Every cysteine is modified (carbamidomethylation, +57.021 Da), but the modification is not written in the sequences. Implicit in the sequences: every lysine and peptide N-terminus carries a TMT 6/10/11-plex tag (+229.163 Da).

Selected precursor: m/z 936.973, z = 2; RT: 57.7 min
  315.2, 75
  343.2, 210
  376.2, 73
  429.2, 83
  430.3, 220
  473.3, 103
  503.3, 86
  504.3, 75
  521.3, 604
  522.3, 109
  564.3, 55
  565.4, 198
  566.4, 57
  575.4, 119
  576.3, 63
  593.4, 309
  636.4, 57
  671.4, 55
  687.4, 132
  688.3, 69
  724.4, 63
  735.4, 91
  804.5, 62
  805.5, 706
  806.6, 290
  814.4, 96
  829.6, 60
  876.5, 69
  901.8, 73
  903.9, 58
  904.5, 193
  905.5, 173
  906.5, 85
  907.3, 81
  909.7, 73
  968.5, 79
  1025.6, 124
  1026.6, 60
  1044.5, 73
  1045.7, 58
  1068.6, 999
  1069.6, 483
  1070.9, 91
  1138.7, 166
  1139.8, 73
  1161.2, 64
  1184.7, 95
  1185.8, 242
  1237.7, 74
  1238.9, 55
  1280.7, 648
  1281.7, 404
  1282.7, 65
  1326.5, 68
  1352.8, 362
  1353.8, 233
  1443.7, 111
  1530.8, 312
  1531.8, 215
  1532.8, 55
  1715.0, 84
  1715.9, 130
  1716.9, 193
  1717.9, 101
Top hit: ISYPDYGIVDQMSR
Match confidence: firm
Modifications: only the fixed ones | Elemental formula: C80[13C]4H130N19[15N]O26S | Calculated monoisotopic mass: 1871.9290 Da | Intensity explained: 72% | Bonds covered: 9 of 13 | Residues the ladder does not order: P4-D5, Q11-R14
Assignments: 343.2 -> b1, 376.2 -> y3-17, 430.3 -> b2, 503.3 -> y4-18, 521.3 -> y4, 522.3 -> y4 isotope, 565.4 -> a3, 575.4 -> b3-18, 593.4 -> b3, 636.4 -> y5, 735.4 -> y6, 805.5 -> b5, 806.6 -> b5 isotope, 905.5 -> y8, 906.5 -> y8 isotope, 968.5 -> b6, 1025.6 -> b7, 1026.6 -> b7 isotope, 1068.6 -> y9, 1069.6 -> y9 isotope, 1138.7 -> b8, 1139.8 -> b8 isotope, 1237.7 -> b9, 1280.7 -> y11, 1281.7 -> y11 isotope, 1352.8 -> b10, 1353.8 -> b10 isotope, 1443.7 -> y12, 1530.8 -> y13, 1531.8 -> y13 isotope

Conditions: Organism(s): Pelagomonas calceolata. Conditions of this sample: strain: CCMP1756; material: cells; medium: Aquil synthetic seawater; mixed conditions: iron replete, deplete and resupply at high and low light, day and night, plus pooled reference; fraction: 9. Proteolytic enzyme: trypsin. Spectra were acquired by CID fragmentation; the instrument was LTQ Orbitrap Velos. The fragment scans are low resolution (about ±0.5 m/z).